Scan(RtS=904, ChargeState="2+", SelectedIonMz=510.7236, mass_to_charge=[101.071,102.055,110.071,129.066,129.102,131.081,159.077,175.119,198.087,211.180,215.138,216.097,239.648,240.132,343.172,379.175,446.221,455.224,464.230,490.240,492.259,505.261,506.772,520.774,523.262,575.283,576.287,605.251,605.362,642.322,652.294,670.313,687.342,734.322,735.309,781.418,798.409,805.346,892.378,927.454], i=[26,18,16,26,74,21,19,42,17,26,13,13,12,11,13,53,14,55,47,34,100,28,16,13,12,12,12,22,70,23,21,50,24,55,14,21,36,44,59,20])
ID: GASAEDWER (99%)
Molecular formula: C42H61N13O17
Explained intensity: 23%
Backbone bonds with an ion: 4 of 8
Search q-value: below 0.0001
Organism: Akkermansia muciniphila
Stretches of unproven order: G1-A2, A4-D6, W7-E8
Ion assignments:
101.07 → a2
102.06 → Imm-E
129.07 → b2
175.12 → y1
198.09 → b3-H2O
216.10 → b3
490.24 → y3
805.35 → y6
892.38 → y7
Probably mixed in: EGRPTEKEILTCR (3+, m/z 511.27): b3 343.17, y3 379.18, y4 492.26, b6 670.31, b7 798.41, b8 927.45

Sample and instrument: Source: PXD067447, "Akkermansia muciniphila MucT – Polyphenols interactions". Sample from Akkermansia muciniphila ATCC BAA-835. Cleavage enzyme: trypsin. Recorded with HCD fragmentation (instrument: Orbitrap Exploris 480).